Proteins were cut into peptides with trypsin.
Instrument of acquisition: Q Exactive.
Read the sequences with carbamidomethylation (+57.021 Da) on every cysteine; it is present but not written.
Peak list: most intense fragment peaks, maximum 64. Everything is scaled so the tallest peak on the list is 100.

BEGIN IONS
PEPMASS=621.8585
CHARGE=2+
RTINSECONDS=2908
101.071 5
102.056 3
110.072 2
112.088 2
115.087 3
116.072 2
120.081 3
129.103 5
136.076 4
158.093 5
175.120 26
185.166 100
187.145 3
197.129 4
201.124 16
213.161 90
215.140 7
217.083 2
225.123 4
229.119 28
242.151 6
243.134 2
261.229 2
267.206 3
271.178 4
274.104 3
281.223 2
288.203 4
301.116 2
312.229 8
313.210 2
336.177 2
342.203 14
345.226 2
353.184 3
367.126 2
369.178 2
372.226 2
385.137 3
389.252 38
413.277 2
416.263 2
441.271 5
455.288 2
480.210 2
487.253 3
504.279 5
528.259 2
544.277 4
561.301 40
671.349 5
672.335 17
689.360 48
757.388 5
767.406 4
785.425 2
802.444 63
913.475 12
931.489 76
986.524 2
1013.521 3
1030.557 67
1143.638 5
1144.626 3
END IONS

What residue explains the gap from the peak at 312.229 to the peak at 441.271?
A residue mass of 129.043, that of glutamate (E), matches the observed gap of 129.042.

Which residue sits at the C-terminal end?
Arginine, symbol R.

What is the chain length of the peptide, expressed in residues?
11 residues.

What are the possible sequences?
- VLVELQGDTLR	confident

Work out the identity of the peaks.
  175.120 y1
  288.203 y2
  389.252 y3
  504.279 y4
  561.301 y5
  689.360 y6
  802.444 y7
  931.489 y8
  1030.557 y9
  1143.638 y10
  213.161 b2
  312.229 b3
  441.271 b4
  158.093 y1-NH3
  271.178 y2-NH3
  372.226 y3-NH3
  487.253 y4-NH3
  544.277 y5-NH3
  671.349 y6-H2O
  672.335 y6-NH3
  336.177 y6-H2O^2
  785.425 y7-NH3
  913.475 y8-H2O
  1013.521 y9-NH3
  185.166 a2
  413.277 a4
  187.145 internal TL-CO
  197.129 internal TL-H2O
  201.124 internal VE-CO
  215.140 internal TL
  217.083 internal DT
  225.123 internal EL-H2O
  229.119 internal VE
  242.151 internal LQ
  243.134 internal EL
  274.104 internal GDT
  301.116 internal QGD
  342.203 internal LVE
  455.288 internal LVEL
  101.071 imm Q
  102.056 imm E
  112.088 imm R-NH3

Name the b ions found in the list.
b2, b3 and b4.

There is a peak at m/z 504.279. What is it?
The annotation at m/z 504.279 is y4, which stands for the last 4 residues (DTLR), charge 1+.